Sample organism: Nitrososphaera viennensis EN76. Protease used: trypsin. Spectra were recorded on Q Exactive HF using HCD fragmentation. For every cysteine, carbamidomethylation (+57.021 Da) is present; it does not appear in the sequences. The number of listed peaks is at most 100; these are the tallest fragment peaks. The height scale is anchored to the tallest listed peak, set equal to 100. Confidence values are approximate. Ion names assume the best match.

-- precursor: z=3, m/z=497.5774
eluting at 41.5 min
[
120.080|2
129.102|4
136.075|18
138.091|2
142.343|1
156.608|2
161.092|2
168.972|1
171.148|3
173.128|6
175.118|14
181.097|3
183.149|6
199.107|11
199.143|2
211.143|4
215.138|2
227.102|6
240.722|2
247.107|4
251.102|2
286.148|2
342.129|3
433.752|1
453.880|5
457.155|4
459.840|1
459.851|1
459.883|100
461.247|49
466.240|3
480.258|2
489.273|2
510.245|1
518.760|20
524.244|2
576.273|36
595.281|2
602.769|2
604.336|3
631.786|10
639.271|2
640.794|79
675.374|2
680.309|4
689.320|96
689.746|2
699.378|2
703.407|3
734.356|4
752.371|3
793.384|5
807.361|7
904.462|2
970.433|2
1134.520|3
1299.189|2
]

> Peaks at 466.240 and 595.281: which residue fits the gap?
The separation is 129.041, consistent with glutamate (E) at residue mass 129.043.

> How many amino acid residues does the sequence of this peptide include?
The peptide is 12 residues long.

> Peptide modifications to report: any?
No, nothing to report.

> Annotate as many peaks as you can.
136.075 Y immonium, 175.118 y1+, 183.149 a2+, 199.107 internal PE-CO, 211.143 b2+, 227.102 internal PE, 286.148 y2-NH3+, 342.129 internal PED, 457.155 internal PEDD, 459.883 y11+++, 461.247 y7++, 466.240 y3+, 510.245 y8-NH3++, 518.760 y8++, 576.273 y9++, 595.281 y4+, 631.786 y10-H2O++, 640.794 y10++, 680.309 y11-H2O++, 689.320 y11++, 734.356 y5-NH3+, 904.462 y7-NH3+, 1134.520 y9-NH3+

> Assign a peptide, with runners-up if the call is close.
LPEDDGLREYQR (confidence 99%)